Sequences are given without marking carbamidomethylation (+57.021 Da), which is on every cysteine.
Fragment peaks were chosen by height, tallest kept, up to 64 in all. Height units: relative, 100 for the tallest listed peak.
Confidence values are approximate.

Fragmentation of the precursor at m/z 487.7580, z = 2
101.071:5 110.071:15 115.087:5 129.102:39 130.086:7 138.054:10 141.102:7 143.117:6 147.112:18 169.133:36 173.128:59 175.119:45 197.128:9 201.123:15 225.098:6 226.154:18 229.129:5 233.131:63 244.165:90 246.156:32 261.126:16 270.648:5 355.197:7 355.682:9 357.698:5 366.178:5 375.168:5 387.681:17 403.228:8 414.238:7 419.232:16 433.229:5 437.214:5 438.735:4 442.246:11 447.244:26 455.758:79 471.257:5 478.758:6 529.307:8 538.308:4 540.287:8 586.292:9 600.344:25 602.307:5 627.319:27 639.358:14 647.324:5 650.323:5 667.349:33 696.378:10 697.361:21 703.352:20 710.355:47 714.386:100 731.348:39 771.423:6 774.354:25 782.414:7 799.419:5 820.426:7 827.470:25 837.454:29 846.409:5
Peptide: M(+15.99)LNAREPK
Assignment confidence: 0.99
Theoretical neutral mass: 973.5015 Da
Error: -0.1 ppm
Matched intensity: 54%
Cleavages seen: 7 of 7
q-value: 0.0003
From protein: Vesicle-fusing ATPase (NSF, P46459)
Species: Homo sapiens
Order not fixed by the main ion series: none
Marked peaks:
| m/z | ion |
|---|---|
| 129.102 | y1-H2O |
| 130.086 | y1-NH3 |
| 147.112 | y1 |
| 197.128 | b2-CH4SO |
| 226.154 | y2-H2O |
| 233.131 | a2 |
| 244.165 | y2 |
| 261.126 | b2 |
| 355.197 | y3-H2O |
| 357.698 | y6++ |
| 366.178 | b6++ |
| 375.168 | b3 |
| 414.238 | y7++ |
| 455.758 | precursor-CH4SO++ |
| 529.307 | y4 |
| 538.308 | b5-CH4SO |
| 600.344 | y5 |
| 602.307 | b5 |
| 667.349 | b6-CH4SO |
| 696.378 | y6-H2O |
| 697.361 | y6-NH3 |
| 703.352 | a6 |
| 714.386 | y6 |
| 731.348 | b6 |
| 827.470 | y7 |

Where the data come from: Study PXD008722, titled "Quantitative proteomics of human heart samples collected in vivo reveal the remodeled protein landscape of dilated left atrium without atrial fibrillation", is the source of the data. Taxon: Homo sapiens. Sample conditions: material: right atrium biopsy; clinical group: mitral valve regurgitation; fraction: 12. Enzymatic digestion was performed using trypsin. Instrument used: Q Exactive. Fragmentation used: HCD.